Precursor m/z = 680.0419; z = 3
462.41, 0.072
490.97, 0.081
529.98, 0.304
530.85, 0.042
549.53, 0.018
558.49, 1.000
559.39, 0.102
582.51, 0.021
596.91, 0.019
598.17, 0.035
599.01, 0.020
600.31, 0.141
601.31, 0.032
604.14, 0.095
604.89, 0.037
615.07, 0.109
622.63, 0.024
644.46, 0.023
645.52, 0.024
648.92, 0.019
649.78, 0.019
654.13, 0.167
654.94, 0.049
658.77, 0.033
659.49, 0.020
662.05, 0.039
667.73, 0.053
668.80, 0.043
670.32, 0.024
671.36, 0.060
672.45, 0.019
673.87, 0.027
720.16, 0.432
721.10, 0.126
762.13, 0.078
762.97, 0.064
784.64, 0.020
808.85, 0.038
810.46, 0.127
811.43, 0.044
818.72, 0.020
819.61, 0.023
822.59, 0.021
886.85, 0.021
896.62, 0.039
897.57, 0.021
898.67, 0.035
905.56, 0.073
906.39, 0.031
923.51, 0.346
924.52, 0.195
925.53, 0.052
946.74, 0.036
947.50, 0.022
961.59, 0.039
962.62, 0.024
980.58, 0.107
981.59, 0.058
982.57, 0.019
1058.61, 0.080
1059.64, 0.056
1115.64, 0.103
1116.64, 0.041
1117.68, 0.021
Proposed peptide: IEDIEPLIGPPIEQVFTK
Posterior probability: 99%
Next best: none close
Modifications: none | Error: +0.2 ppm | Share of listed intensity explained: 66% | Cleavages seen: 6 of 17 | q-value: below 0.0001
Peaks accounted for:
462.41, 0.072 [?]
490.97, 0.081 [b9++]
529.98, 0.304 [y9++]
530.85, 0.042 [?]
549.53, 0.018 [?]
558.49, 1.000 [y10++]
559.39, 0.102 [?]
582.51, 0.021 [?]
596.91, 0.019 [?]
598.17, 0.035 [?]
599.01, 0.020 [?]
600.31, 0.141 [b5]
601.31, 0.032 [b5 isotope]
604.14, 0.095 [?]
604.89, 0.037 [?]
615.07, 0.109 [y11++]
622.63, 0.024 [?]
644.46, 0.023 [?]
645.52, 0.024 [?]
648.92, 0.019 [?]
649.78, 0.019 [?]
654.13, 0.167 [?]
654.94, 0.049 [?]
658.77, 0.033 [?]
659.49, 0.020 [?]
662.05, 0.039 [?]
667.73, 0.053 [?]
668.80, 0.043 [?]
670.32, 0.024 [?]
671.36, 0.060 [?]
672.45, 0.019 [?]
673.87, 0.027 [?]
720.16, 0.432 [y13++]
721.10, 0.126 [?]
762.13, 0.078 [?]
762.97, 0.064 [?]
784.64, 0.020 [?]
808.85, 0.038 [?]
810.46, 0.127 [b7]
811.43, 0.044 [b7 isotope]
818.72, 0.020 [?]
819.61, 0.023 [?]
822.59, 0.021 [?]
886.85, 0.021 [?]
896.62, 0.039 [?]
897.57, 0.021 [?]
898.67, 0.035 [y16++]
905.56, 0.073 [b8-H2O]
906.39, 0.031 [b8-H2O isotope]
923.51, 0.346 [b8]
924.52, 0.195 [b8 isotope]
925.53, 0.052 [?]
946.74, 0.036 [?]
947.50, 0.022 [?]
961.59, 0.039 [y8]
962.62, 0.024 [y8 isotope]
980.58, 0.107 [b9]
981.59, 0.058 [b9 isotope]
982.57, 0.019 [?]
1058.61, 0.080 [y9]
1059.64, 0.056 [?]
1115.64, 0.103 [y10]
1116.64, 0.041 [y10 isotope]
1117.68, 0.021 [?]

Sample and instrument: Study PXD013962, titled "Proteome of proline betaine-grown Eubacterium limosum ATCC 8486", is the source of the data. Species sampled: Eubacterium limosum. The sample: strain: ATCC 8486; material: cells; medium: defined medium with 50 mM proline betaine; treatment: growth substrate proline betaine. Peptides were produced with trypsin as the protease. MS/MS acquired on Orbitrap Fusion. Fragment m/z values are accurate only to about 0.5.